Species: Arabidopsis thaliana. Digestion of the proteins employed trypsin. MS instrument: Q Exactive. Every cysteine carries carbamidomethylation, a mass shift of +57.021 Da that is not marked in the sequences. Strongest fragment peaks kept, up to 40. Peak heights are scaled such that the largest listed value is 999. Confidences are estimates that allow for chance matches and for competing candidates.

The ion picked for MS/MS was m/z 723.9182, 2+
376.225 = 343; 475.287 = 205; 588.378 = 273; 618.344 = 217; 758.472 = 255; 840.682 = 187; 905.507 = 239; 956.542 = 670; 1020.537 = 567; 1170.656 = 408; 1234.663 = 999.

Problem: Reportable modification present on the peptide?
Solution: Yes, the peptide is modified: oxidation on M6.

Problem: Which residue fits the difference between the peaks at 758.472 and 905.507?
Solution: The gap comes to 147.035. The residue that fits is methionine (M) with oxidation, residue mass 147.035.

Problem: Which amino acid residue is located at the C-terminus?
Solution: Lysine (K).

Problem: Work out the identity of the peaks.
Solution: y4 at 376.225, y5 +V at 475.287, y6 +L at 588.378, y8 +GL at 758.472, y9 +M[Oxidation] at 905.507, y10 +D at 1020.537, y12 +TL at 1234.663, y10-CH4SO at 956.542

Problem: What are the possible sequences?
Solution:
* VITLDM[Oxidation]GLLVAGTK | high

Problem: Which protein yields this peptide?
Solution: Chaperone protein ClpC1, chloroplastic (CLPC1, Q9FI56), residues 333 to 346 (other genes whose proteins hold it: 6).

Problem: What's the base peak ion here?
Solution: The m/z 1234.663 peak is y12, meaning the last 12 residues (TLDMGLLVAGTK), charge 1+.

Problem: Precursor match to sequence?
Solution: The computed m/z is 723.9155; the error is therefore +3.8 ppm.

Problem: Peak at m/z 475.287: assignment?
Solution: Identity of m/z 475.287: y5 - the last 5 residues (VAGTK), charge 1+.